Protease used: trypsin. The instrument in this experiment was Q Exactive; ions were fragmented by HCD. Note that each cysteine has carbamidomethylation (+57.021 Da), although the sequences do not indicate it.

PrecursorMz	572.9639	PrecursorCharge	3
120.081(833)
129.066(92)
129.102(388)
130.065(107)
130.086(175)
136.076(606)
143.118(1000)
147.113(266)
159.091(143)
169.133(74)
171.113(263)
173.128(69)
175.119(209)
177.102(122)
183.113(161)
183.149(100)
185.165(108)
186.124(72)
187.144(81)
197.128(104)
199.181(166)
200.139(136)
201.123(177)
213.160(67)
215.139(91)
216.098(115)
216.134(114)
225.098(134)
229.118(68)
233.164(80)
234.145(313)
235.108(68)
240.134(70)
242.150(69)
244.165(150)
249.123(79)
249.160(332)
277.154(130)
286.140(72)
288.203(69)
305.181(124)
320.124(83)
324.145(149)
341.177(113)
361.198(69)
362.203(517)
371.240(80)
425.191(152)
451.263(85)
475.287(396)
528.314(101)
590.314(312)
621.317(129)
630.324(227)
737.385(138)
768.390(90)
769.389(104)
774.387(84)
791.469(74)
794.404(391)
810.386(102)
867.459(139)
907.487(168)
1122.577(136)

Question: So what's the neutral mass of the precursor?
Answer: That works out to 1715.870 Da: (m/z − 1.00728) × 3.

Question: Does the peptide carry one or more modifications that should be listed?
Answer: No modifications to list.

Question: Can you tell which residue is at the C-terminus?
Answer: Lysine, written K.

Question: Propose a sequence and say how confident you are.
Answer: {"GLTWHSQLGFDIGASK": "99%"}

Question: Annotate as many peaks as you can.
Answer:
147.113 → y1 +K
234.145 → y2 +S
305.181 → y3 +A
362.203 → y4 +G
475.287 → y5 +I
590.314 → y6 +D
737.385 → y7 +F
794.404 → y8 +G
907.487 → y9 +L
1122.577 → y11 +SQ
630.324 → y12++ +H
171.113 → b2 +GL
810.386 → b7
129.102 → y1-H2O
130.086 → y1-NH3
216.134 → y2-H2O
621.317 → y12-H2O++
143.118 → a2
244.165 → a3
129.066 → int. GA
187.144 → int. LT-CO
197.128 → int. LT-H2O
201.123 → int. DI-CO
215.139 → int. LT
216.098 → int. SQ
225.098 → int. HS
229.118 → int. DI
242.150 → int. QL
286.140 → int. DIG
320.124 → int. GFD
324.145 → int. WH
425.191 → int. TWH
120.081 → imm(F)
159.091 → imm(W)

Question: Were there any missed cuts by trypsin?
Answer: Missed cleavages: none.

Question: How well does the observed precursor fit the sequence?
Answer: Calculated m/z 572.9616 implies an error of +3.9 ppm.